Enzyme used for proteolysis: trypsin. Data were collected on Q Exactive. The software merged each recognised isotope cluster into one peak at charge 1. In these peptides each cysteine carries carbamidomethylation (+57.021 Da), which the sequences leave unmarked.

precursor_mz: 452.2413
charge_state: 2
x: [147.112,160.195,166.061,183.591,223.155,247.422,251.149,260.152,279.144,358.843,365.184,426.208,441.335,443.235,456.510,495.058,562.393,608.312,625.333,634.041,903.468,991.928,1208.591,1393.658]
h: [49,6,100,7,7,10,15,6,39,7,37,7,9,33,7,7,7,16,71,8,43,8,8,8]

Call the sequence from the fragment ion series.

The precursor sits at m/z 452.2413 with charge 2+, so the neutral mass is 902.468 Da.

y ladder, starting at 19.018 for water plus a proton, read from the C-terminus:
y1 147.112: +128.094 = K
y3 365.184: +218.072 = a gap that could be A + M(+15.99), or M + S
y5 625.333: +260.149 = a gap that could be F + L/I
Between the last y ion and the whole peptide (MH+): 278.14 = a gap, left open

Reading the b ions from the N-terminus, with a proton (1.007) as the start:
b1 166.061: +165.054 = H with the terminal +27.99
b2 279.144: +113.083 = L/I
b3 426.208: +147.064 = F

Between the cleavages of b 426.208 and y 365.184, by the precursor mass: 113.09 = L/I

These steps get as far as [Formyl]-HLFL(218.072 Da)K, leaving the gaps open. Read L as L or I.

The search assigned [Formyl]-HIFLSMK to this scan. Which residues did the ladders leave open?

The gap of 218.072 is SM, calculated 218.073.
The whole peptide comes to 902.468 Da, against 902.468 measured.

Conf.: fairly confident, 85%
Peak labels:
y1: 147.11
y3: 365.18
y5: 625.33
b1: 166.06
b2: 279.14
b3: 426.21
b5-18: 608.31
a2: 251.15
p-18(2+): 443.24
p: 903.47